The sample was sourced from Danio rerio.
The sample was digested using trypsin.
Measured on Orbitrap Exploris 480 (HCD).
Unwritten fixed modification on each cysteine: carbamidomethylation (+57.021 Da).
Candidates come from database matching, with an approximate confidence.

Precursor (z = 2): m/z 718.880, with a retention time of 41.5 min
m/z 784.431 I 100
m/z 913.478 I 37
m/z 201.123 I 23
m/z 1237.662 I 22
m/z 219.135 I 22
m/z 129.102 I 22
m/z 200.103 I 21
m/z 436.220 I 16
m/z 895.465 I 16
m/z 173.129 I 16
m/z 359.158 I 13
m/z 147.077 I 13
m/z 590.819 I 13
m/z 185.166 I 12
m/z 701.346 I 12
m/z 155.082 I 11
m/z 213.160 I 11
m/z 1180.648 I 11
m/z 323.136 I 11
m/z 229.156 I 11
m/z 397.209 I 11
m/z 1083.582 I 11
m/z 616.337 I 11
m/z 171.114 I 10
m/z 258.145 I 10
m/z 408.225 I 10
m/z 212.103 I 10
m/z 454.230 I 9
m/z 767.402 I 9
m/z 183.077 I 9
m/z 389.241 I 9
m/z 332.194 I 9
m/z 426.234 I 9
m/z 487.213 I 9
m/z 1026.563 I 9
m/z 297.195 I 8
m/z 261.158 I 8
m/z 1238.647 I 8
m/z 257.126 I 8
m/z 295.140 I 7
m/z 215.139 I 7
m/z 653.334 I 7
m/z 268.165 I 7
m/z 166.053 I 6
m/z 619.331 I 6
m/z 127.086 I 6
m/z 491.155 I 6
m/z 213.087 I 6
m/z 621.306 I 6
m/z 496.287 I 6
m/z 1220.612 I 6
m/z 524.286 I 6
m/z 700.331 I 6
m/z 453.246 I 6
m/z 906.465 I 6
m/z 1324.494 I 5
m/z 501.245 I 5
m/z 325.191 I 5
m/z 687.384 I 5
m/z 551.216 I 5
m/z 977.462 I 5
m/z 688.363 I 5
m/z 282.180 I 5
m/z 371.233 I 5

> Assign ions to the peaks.
261.158,y2 +NK
332.194,y3 +A
616.337,y6 +GNI
687.384,y7 +A
784.431,y8 +P
913.478,y9 +E
1026.563,y10 +L
1083.582,y11 +G
1180.648,y12 +P
590.819,y12(2+)
1237.662,y13 +G
619.331,y13(2+)
200.103,b2 +AQ
257.126,b3 +G
524.286,b6 +PGL
653.334,b7 +E
129.102,y1-18
767.402,y8-17
895.465,y9-18
1220.612,y13-17
183.077,b2-17
496.287,a6
127.086,GP-28 internal
155.082,GP internal
171.114,GL internal
212.103,GPG internal
268.165,PGL internal
325.191,GPGL internal
397.209,PGLE internal
453.246,PAGNI internal

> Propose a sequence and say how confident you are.
AQGPGLEPAGNIANK
Conf.: 99%

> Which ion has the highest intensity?
m/z 784.431 represents y8, namely the last 8 residues (PAGNIANK), charge 1+.

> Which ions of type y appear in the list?
y2, y3, y6, y7, y8, y9, y10, y11, y12 and y13.

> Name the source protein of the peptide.
Filamin-A isoform X1 (flna, A0A8M3AYA1), residues 388 to 402.

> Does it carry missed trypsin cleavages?
None were missed.